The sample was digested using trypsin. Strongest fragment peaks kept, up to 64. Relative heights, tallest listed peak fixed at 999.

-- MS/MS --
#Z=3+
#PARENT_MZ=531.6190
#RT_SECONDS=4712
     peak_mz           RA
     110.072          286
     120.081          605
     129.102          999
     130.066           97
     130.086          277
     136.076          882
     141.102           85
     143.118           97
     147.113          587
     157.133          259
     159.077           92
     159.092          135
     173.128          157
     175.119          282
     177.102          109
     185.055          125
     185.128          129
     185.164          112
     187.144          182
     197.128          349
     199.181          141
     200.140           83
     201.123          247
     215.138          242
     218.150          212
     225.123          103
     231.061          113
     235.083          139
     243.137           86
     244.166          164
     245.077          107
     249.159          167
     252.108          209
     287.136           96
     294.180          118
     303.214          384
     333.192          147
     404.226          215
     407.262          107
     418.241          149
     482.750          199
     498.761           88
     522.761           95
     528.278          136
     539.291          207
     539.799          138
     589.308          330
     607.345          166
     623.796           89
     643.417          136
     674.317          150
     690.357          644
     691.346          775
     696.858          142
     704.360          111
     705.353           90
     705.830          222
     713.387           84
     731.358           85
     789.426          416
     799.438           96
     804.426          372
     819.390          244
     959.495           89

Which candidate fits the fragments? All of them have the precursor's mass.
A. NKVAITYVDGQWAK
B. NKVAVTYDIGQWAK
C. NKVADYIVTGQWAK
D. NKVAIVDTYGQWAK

C = NKVADYIVTGQWAK. The matched b and y ions number 4 for A, 4 for B, 9 for C and 4 for D.

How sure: 99%
Explained peaks: 129.102 (y1-H2O+) | 130.086 (y1-NH3+) | 136.076 (Imm-Y) | 147.113 (y1+) | 159.092 (Imm-W) | 200.140 (y2-H2O+) | 201.123 (y2-NH3+) | 218.150 (y2+) | 287.136 (int TGQ) | 404.226 (y3+) | 528.278 (b5+) | 589.308 (y5+) | 674.317 (b6-NH3+) | 690.357 (y6+) | 691.346 (b6+) | 789.426 (y7+) | 804.426 (b7+)